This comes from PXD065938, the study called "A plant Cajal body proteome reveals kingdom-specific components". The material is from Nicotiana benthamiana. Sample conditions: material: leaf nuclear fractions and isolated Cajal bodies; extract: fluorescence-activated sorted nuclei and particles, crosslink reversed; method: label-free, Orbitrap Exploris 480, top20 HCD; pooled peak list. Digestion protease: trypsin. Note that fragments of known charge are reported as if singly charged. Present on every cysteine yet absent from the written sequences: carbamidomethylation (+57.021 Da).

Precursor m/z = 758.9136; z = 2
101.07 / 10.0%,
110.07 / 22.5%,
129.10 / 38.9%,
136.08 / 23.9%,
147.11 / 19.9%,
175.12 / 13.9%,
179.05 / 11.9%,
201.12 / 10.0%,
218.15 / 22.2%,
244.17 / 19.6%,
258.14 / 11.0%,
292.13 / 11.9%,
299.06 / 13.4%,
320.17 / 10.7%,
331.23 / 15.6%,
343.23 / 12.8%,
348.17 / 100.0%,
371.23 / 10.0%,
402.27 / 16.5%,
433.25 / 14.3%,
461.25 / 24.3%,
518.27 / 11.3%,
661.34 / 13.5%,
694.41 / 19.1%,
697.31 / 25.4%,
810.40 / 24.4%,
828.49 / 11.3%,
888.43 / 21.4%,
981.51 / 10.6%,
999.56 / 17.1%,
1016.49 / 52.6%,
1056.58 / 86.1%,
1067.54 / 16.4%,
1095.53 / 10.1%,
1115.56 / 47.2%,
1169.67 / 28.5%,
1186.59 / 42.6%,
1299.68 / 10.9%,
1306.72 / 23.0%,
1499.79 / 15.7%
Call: [Gln->pyro-Glu]-QVHLGGNAQQVALAK
Match confidence: high, 99%
PTMs: cyclisation to pyroglutamate on the N-terminus
Formula: C66H109N21O20
Share of listed intensity explained: 71%
Bond coverage: 11 of 14
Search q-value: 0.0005
Protein match: Uncharacterized protein LOC107764255 (LOC107764255, A0AC58TCE5)
Protein positions: 336-350
Assigned peaks: b3 348.17, y11 1056.58, b10 1016.49, b11 1115.56, b12 1186.59, y1-H2O 129.10, y12 1169.67, b4 461.25, y13 1306.72, H immonium 110.07, y2 218.15, b9 888.43, y1 147.11, y10 999.56, y4 402.27, y3 331.23, a4 433.25, b5 518.27, y8 828.49, b13 1299.68, a3 320.17, Q immonium 101.07, y2-NH3 201.12